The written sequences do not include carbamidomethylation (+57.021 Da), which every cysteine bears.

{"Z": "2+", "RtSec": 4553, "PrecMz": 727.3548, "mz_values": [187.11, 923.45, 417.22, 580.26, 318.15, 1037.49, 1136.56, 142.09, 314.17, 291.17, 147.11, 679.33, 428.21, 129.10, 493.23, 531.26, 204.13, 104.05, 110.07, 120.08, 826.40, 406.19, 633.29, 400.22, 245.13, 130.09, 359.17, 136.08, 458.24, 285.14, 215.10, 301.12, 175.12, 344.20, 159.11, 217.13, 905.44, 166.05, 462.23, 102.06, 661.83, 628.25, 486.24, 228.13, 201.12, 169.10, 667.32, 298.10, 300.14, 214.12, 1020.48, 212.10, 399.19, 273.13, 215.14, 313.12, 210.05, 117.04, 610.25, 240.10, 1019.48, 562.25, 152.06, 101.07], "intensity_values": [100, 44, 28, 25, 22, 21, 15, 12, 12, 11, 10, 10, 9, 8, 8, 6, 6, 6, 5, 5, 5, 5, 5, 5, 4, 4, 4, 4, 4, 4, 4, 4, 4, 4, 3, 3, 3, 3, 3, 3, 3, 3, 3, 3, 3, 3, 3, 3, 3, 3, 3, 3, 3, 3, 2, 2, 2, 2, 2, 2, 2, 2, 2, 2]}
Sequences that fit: {"[+42.0106]-M[+15.9949]KVNPFVSSDSGK": "medium, 80%", "M[+15.9949]K[+42.0106]VNPFVSSDSGK": "very low, 20%"}
Organism: Caenorhabditis elegans
Measured neutral mass: 1452.695 Da
Assigned peaks, assuming the first: 104.05 -> imm(M), 120.08 -> imm(F), 129.10 -> y1-H2O, 130.09 -> y1-NH3, 147.11 -> y1, 187.11 -> y2-NH3, 204.13 -> y2, 212.10 -> int(NP), 214.12 -> int(VN), 217.13 -> int(PF-CO), 245.13 -> int(PF), 291.17 -> y3, 300.14 -> b2-H2O, 301.12 -> b2-NH3, 318.15 -> b2, 344.20 -> int(PFV), 359.17 -> int(NPF), 406.19 -> y4, 417.22 -> b3, 458.24 -> int(VNPF), 462.23 -> y9(2+), 493.23 -> y5, 531.26 -> b4, 562.25 -> y6-H2O, 580.26 -> y6, 633.29 -> int(PFVSSD), 679.33 -> y7, 826.40 -> y8, 905.44 -> y9-H2O, 923.45 -> y9, 1019.48 -> y10-H2O, 1037.49 -> y10, 1136.56 -> y11

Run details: Organisms in this study: Caenorhabditis elegans and Homo sapiens. Protease for the digest: trypsin. Spectra from Q Exactive HF, fragmentation method HCD.